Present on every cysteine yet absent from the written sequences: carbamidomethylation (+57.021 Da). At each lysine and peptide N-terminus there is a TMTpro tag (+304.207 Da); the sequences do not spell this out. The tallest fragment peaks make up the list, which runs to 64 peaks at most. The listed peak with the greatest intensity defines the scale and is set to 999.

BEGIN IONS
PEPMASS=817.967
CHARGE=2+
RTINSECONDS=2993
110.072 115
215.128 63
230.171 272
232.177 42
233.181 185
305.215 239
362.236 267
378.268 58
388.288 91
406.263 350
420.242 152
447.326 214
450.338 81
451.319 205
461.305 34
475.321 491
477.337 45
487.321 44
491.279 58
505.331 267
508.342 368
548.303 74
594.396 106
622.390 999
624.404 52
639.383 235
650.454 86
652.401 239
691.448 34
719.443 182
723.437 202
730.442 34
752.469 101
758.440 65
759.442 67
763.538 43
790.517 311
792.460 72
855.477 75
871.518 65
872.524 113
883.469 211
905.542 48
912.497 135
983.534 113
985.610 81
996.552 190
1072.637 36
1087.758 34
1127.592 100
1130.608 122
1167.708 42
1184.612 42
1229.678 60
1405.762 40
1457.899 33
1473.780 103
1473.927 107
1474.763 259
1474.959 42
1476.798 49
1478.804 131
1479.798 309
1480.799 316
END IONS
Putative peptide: TVFACLMGK (prob. 0.99)
Mods: only the fixed ones | Formula: C61[13C]14H125N13[15N]4O18S2 | Share of listed intensity explained: 37% | Measured neutral mass: 1633.919 Da | Residues whose order the peaks leave open: none
What each peak is:
508.342  y2
406.263  b1
505.331  b2
305.215  cleaved tag
652.401  b3
639.383  y3
883.469  b5
451.319  y1
723.437  b4
996.552  b6
912.497  y5
1130.608  y7
983.534  y6
752.469  y4
1127.592  b7
855.477  a5
1229.678  y8
378.268  a1
624.404  a3
477.337  a2
487.321  b2-H2O
1184.612  b8

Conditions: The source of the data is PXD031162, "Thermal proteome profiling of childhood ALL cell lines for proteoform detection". The sample is from Homo sapiens. Recorded for this sample: material: cells; health: childhood B cell precursor acute lymphoblastic leukemia; extract: soluble protein after heat treatment; fraction: 57. Protease: trypsin. Spectra from Q Exactive HF, fragmentation method HCD.